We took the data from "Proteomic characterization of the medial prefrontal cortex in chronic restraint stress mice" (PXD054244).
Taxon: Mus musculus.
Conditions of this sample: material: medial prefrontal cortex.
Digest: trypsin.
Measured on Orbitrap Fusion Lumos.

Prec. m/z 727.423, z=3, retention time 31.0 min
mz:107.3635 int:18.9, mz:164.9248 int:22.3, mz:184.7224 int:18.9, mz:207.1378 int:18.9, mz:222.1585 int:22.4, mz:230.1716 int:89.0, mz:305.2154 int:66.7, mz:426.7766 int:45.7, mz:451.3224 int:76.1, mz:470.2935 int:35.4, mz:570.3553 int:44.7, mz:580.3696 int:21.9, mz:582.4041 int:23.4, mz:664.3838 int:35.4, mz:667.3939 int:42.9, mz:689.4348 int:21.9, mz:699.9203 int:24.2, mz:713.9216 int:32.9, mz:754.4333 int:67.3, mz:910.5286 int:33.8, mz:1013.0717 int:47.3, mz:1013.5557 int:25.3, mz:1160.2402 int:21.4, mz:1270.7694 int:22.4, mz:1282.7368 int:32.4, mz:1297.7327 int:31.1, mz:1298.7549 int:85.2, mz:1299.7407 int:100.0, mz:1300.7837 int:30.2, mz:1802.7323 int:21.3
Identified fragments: 451.3224 y1 +K[TMTpro], 580.3696 y2 +E, 667.3939 y3 +S, 754.4333 y4 +S, 910.5286 y6 +GV, 426.7766 b2++ +[TMTpro]-K[TMTpro]D, 470.2935 b3++ +S, 570.3553 b5++ +LS, 664.3838 b7++ +MG, 713.9216 b8++ +V, 305.2154 intact tag
Ranked matches: {"[TMTpro]-K[TMTpro]DSLSMGVSSEK[TMTpro]": "99%"}
Share of listed intensity explained: 43%
Cleavages seen: 9 of 11
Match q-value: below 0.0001
From protein: Autophagy-related protein 2 homolog B (Atg2b, Q80XK6)
Position in protein: 377-388
Observed mass: 2179.247 Da